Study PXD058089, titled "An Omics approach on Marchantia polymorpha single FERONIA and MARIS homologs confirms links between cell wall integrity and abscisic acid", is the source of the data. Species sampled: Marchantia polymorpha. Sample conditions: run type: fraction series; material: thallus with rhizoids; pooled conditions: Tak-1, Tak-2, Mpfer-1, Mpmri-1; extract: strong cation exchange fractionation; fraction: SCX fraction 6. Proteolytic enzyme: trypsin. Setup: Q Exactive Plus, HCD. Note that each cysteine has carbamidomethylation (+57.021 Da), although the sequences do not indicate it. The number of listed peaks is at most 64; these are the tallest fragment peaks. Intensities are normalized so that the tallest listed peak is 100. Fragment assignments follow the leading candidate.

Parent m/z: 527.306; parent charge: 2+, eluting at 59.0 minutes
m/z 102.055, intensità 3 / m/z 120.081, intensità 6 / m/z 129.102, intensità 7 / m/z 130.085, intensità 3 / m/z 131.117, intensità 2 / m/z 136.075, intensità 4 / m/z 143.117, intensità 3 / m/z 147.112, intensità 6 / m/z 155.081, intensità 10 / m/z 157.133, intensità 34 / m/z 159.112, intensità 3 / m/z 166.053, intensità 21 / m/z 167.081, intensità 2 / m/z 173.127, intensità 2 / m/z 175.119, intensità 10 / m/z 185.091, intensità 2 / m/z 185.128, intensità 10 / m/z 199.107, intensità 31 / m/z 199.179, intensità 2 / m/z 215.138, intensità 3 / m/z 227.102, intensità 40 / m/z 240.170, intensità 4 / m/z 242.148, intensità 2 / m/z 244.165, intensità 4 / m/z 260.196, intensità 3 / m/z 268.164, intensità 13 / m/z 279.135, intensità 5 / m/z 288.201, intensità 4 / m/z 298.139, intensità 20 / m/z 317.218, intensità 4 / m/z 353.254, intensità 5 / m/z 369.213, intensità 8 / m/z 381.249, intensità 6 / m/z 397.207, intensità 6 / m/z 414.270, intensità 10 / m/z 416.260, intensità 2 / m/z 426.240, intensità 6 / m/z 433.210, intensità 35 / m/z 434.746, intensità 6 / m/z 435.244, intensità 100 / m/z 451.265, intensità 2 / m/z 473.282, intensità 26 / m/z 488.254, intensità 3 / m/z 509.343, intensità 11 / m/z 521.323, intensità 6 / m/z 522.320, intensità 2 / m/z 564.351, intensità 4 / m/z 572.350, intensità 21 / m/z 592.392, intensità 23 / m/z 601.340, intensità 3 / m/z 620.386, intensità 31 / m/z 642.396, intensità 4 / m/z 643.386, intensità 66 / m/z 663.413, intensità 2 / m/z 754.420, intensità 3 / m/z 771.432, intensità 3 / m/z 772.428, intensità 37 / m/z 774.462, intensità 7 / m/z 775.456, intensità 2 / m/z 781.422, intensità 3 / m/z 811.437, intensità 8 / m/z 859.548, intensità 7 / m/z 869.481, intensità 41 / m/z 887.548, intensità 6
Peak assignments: y1 = 175.119, y2 = 288.201, y3 = 416.260, y4 = 473.282, y5 = 572.350, y6 = 643.386, y7 = 772.428, y8 = 869.481, y8 2+ = 435.244, b2 = 185.128, y7-H2O = 754.420, y8-H2O 2+ = 426.240, a2 = 157.133, int PE-CO = 199.107, int PE = 227.102, int QL = 242.148, int PEA = 298.139, int PEAV = 397.207, Imm-E = 102.055
Peptide matches:
- ALPEAVGQLR	0.99
Mods: none
Theoretical neutral mass: 1052.5978 Da
Matched intensity: 60%
Protein: Uncharacterized protein (AXG93_1200s1160, A0A176WK65)
Protein positions: 246-255
Neutral mass: 1052.597 Da
Order not fixed by the main ion series: A1-L2